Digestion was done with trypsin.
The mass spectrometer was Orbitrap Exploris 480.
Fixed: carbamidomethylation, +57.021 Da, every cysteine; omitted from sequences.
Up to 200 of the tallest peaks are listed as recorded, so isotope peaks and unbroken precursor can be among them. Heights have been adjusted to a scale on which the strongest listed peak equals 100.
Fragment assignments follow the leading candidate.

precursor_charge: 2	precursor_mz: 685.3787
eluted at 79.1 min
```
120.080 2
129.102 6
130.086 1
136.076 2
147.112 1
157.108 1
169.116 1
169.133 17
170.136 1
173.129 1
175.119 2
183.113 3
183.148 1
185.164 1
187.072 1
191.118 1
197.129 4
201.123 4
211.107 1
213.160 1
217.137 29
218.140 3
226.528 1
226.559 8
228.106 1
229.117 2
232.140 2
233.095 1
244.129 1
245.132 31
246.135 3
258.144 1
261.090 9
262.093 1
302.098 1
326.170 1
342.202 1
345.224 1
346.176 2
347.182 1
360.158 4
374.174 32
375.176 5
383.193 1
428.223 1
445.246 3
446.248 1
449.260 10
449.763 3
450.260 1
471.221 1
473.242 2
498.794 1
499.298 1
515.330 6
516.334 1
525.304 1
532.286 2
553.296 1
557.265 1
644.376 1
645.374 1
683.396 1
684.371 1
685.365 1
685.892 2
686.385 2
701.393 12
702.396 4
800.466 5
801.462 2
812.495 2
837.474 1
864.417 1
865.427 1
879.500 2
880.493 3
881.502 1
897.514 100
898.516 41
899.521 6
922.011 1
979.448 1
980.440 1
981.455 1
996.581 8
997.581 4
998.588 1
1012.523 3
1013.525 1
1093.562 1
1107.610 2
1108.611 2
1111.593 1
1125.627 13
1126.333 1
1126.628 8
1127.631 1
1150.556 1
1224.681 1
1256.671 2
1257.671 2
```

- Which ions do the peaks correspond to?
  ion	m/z
y(1) +R	175.119
y(2) +G	232.140
y(3) +L	345.224
y(5) +GL	515.330
y(6) +E	644.376
y(7) +G	701.393
y(8) +V	800.466
y(9) +P	897.514
y(9)^2	449.260
y(10) +V	996.581
y(10)^2	498.794
y(11) +E	1125.627
y(12) +M	1256.671
b(2) +IM	245.132
b(3) +E	374.174
b(4) +V	473.242
y(1)-H2O	157.108
y(9)-H2O	879.500
y(9)-NH3	880.493
y(11)-H2O	1107.610
a(2)	217.137
a(3)	346.176
a(4)	445.246
int VP-CO	169.133
int GE	187.072
int VP	197.129
int EV-CO	201.123
int EV-H2O	211.107
int EV	229.117
int ME-CO	233.095
int ME	261.090
int EVP	326.170
int MEV	360.158
int PVGE	383.193
int PVGEGL	553.296
int VP-CO 13C	170.136
a(2) 13C	218.140
b(2) 13C	246.135
int ME 13C	262.093
a(3) 13C	347.182
b(3) 13C	375.176
a(4) 13C	446.248
y(9)^2 13C	449.763
y(10)^2 13C	499.298
y(5) 13C	516.334
y(7) 13C	702.396
y(8) 13C	801.462
y(9)-NH3 13C	881.502
y(9) 13C	898.516
y(9) 13C2	899.521
y(10) 13C	997.581
y(10) 13C2	998.588
y(11)-H2O 13C	1108.611
y(11) 13C	1126.628
y(11) 13C2	1127.631
y(12) 13C	1257.671

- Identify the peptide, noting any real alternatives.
  IMEVPVGEGLLGR, probability 99%